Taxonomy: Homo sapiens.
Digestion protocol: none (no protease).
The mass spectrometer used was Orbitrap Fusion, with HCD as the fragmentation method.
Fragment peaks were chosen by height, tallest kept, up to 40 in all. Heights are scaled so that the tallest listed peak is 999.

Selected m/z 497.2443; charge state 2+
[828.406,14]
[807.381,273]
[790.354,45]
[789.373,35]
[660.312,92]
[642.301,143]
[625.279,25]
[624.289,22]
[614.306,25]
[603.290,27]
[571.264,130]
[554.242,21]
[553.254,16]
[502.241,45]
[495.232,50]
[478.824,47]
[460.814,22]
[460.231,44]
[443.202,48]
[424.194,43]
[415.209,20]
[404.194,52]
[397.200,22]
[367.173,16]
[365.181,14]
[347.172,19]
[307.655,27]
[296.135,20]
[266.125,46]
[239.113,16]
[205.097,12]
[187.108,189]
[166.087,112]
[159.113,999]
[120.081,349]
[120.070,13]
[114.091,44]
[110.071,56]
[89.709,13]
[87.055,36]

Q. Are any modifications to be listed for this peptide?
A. No, none.

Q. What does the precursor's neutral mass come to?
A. Take the m/z, subtract 1.00728, multiply what remains by 2, and you get 992.474 Da.

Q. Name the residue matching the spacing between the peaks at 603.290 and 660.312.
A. Gap of 57.022 observed, consistent with residue mass 57.021 for glycine (G).

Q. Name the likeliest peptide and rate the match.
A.
1. SVFGTHQAF 99%

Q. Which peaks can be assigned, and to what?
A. 159.113 a2 | 120.081 imm. F | 807.381 y7 | 187.108 b2 | 642.301 y6-H2O | 166.087 y1 | 660.312 y6 | 110.071 imm. H | 404.194 y7²⁺ | 443.202 internal FGTH | 266.125 internal HQ | 790.354 y7-NH3 | 502.241 y4 | 424.194 internal GTHQ | 789.373 y7-H2O | 603.290 y5 | 296.135 internal GTH | 347.172 y3-H2O | 367.173 internal THQ | 239.113 internal TH | 365.181 y3 | 828.406 b8 | 205.097 internal FG

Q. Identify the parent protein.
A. Probable E3 ubiquitin-protein ligase DTX2 (DTX2, Q86UW9), residues 236 to 244.